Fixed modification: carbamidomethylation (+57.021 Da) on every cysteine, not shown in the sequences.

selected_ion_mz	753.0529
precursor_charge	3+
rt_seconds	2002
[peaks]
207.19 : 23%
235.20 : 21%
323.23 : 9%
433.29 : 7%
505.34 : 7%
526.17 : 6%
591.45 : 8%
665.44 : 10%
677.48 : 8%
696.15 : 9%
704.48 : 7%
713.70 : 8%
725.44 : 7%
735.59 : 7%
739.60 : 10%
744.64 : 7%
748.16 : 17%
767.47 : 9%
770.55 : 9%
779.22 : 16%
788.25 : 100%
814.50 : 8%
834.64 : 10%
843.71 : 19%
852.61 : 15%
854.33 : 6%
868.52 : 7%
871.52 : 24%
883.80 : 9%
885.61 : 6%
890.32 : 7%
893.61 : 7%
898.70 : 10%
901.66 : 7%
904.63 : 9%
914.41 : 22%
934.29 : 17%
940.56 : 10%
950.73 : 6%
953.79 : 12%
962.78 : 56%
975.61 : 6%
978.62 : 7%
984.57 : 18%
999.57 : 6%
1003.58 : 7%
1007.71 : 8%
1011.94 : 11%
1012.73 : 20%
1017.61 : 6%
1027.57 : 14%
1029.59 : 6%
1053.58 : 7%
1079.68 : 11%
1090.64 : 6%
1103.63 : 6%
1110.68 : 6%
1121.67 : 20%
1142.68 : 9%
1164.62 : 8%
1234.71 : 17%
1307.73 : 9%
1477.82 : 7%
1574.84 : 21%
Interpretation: AYVGYEPSGVLHIGHMLTANK - 0.99
PTMs: none
Molecular formula: C102H157N27O29S
Precursor error: +0.3 ppm
Intensity explained: 52%
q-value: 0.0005
Observed mass: 2256.137 Da
Labelled peaks:
y15++ 788.25
y18++ 962.78
y8 871.52
a2 207.19
b2 235.20
y15 1574.84
y10 1121.67
y16-H2O++ 843.71
y9 984.57
y11 1234.71
y17++ 934.29
y16++ 852.61
y19++ 1011.94
y14++ 739.60
y13++ 696.15
y7 814.50
y6 677.48
y4 433.29
y14 1477.82
y10-H2O 1103.63

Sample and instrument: Experimental condition: run type: fraction series; organism: Candidatus Nanohaloarchaeum antarcticus with Halorubrum lacusprofundi (enrichment co-culture); material: cells (whole cell protein extract); extract: SDS-PAGE gel slice, in-gel trypsin digest; fraction: gel slice below 52 kDa. Cleavage enzyme: trypsin. Instrument used: Orbitrap Fusion Lumos. Fragment tolerance: 0.5 m/z.